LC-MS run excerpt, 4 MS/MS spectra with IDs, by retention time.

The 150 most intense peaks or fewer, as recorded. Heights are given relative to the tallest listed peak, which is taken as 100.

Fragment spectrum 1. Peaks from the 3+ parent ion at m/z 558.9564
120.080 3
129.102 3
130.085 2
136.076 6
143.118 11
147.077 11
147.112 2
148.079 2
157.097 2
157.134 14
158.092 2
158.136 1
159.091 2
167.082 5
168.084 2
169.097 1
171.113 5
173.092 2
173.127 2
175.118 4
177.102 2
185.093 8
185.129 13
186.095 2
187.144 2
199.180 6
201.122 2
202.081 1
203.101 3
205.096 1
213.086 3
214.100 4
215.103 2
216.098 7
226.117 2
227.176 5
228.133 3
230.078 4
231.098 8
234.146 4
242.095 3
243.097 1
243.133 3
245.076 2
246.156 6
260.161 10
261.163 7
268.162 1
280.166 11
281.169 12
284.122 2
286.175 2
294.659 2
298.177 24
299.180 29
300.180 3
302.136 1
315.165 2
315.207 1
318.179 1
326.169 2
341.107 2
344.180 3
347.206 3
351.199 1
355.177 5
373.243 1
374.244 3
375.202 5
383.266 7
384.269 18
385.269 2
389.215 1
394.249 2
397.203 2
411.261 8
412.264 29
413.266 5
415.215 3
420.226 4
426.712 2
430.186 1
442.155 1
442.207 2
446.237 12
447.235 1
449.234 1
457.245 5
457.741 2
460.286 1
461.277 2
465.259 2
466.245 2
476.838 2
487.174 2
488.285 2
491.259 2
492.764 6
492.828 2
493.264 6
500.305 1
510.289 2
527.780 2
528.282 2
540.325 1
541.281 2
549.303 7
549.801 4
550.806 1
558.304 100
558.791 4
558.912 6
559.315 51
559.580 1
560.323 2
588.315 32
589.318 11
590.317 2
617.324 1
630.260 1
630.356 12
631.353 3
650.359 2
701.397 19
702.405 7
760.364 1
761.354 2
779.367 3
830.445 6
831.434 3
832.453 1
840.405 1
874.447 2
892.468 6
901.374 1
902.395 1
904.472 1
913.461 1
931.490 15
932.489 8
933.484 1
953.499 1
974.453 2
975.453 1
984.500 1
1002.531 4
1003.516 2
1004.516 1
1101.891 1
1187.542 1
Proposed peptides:
1. AVGFIEDNQAAIAEAR, probability 99%
Molecular formula: C72H115N21O25
Bond coverage: 11 of 15
Order not fixed by the main ion series: A1-V2, D7-Q9, A13-E14
Explained peaks:
- imm. F, 120.080
- a2, 143.118
- y1-NH3, 158.092
- b2, 171.113
- y1, 175.118
- b3, 228.133
- y2, 246.156
- y5++, 280.166
- a4, 347.206
- y7++, 351.199
- b4, 375.202
- y4, 446.237
- b5, 488.285
- b6, 617.324
- y6, 630.356
- y6 13C, 631.353
- y7, 701.397
- y7 13C, 702.405
- b9, 974.453
- b9 13C, 975.453

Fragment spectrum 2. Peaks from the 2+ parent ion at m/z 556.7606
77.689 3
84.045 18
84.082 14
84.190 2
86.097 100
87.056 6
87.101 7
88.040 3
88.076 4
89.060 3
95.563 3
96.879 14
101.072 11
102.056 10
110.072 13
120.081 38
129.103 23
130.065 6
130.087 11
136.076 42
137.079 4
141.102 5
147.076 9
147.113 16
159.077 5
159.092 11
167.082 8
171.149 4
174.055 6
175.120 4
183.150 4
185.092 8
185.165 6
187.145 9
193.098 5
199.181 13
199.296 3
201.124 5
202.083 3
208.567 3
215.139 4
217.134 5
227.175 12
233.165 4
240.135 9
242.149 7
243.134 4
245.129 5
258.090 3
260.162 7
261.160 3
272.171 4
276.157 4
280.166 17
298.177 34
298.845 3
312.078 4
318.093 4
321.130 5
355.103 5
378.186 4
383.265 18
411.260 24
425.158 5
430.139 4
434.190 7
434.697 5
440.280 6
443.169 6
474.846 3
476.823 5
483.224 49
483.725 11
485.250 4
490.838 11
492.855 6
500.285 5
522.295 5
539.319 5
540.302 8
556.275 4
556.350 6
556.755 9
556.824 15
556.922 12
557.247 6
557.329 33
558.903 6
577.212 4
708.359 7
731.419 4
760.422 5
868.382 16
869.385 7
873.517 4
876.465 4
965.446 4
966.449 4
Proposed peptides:
1. FPC[+57.0215]GDFLEK, probability 99%
Molecular formula: C51H73N11O15S
Bond coverage: 6 of 8
Order not fixed by the main ion series: G4-D5, F6-L7
Explained peaks:
- imm. E-H2O, 84.045
- imm. K-NH3, 84.082
- imm. L/I, 86.097
- imm. L/I 13C, 87.101
- imm. D, 88.040
- imm. E, 102.056
- imm. F, 120.081
- y1-H2O, 129.103
- y1-NH3, 130.087
- y1, 147.113
- a2, 217.134
- b2, 245.129
- y2, 276.157
- PC[+57.0215]GD internal, 430.139
- y7++, 434.697
- y8++, 483.224
- y8++ 13C, 483.725
- p++, 556.755
- b5, 577.212
- y6, 708.359
- y7, 868.382
- y7 13C, 869.385
- y8, 965.446
- y8 13C, 966.449

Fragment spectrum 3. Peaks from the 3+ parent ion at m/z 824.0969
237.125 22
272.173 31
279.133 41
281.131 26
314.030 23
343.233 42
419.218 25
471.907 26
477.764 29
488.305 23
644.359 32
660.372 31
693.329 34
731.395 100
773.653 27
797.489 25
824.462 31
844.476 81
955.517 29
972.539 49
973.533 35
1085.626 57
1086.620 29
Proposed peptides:
1. YTNVFNLASNNFLQLSATEPVK, probability 90%
Molecular formula: C112H172N28O35
Bond coverage: 6 of 21
Order not fixed by the main ion series: Y1-F12, A17-E19, P20-K22
Explained peaks:
- a2, 237.125
- y3, 343.233
- y9-H2O++, 477.764
- y6, 644.359
- y7, 731.395
- y8, 844.476
- y9-NH3, 955.517
- y9, 972.539
- y10, 1085.626
- y10 13C, 1086.620

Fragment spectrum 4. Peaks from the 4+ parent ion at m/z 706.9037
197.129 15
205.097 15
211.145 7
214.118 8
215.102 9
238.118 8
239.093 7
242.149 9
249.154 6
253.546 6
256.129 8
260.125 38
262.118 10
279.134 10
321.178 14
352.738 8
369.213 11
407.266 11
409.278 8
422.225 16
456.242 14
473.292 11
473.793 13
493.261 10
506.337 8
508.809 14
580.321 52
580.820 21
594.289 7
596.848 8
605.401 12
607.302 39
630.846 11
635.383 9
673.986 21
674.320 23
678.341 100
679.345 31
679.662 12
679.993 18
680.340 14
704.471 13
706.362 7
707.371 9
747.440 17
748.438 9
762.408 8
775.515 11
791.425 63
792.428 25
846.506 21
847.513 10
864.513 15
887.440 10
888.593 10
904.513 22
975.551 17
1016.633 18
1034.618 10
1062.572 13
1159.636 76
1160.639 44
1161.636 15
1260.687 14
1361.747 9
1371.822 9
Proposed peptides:
1. SATPVPIVVVALQSTTTPSALIANATSSK, probability 90%
Molecular formula: C124H214N32O42
Bond coverage: 16 of 28
Order not fixed by the main ion series: S1-T3, P4-V5, P6-V9, V10-A11, L12-T15, S27-K29
Explained peaks:
- PV internal, 197.129
- PI internal, 211.145
- PSA-H2O internal, 238.118
- LQ internal, 242.149
- PSA internal, 256.129
- b3, 260.125
- y3, 321.178
- ATPV internal, 369.213
- PVPI internal, 407.266
- VPIV internal, 409.278
- y4, 422.225
- b5, 456.242
- y5, 493.261
- PVPIV internal, 506.337
- y12++, 580.321
- y12++ 13C, 580.820
- PVPIVV internal, 605.401
- y6, 607.302
- y13++, 630.846
- y7, 678.341
- y7 13C, 679.345
- b8-H2O, 747.440
- b8-H2O 13C, 748.438
- y8, 791.425
- y8 13C, 792.428
- b9-H2O, 846.506
- b9-H2O 13C, 847.513
- b9, 864.513
- y9, 904.513
- y10, 975.551
- b11-H2O, 1016.633
- b11, 1034.618
- y11, 1062.572
- y12, 1159.636
- y12 13C, 1160.639
- y12 13C2, 1161.636
- y13, 1260.687
- y14, 1361.747

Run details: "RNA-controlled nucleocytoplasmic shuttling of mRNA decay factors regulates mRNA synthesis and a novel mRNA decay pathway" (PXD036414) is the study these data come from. The sample was taken from Saccharomyces cerevisiae. Sample details: treatment: anti-FLAG pull-down (bait Xrn1-FLAG); extract: SDS-PAGE in-gel tryptic digest. The digest was prepared with trypsin. Precursors were fragmented using HCD; instrument: Q Exactive.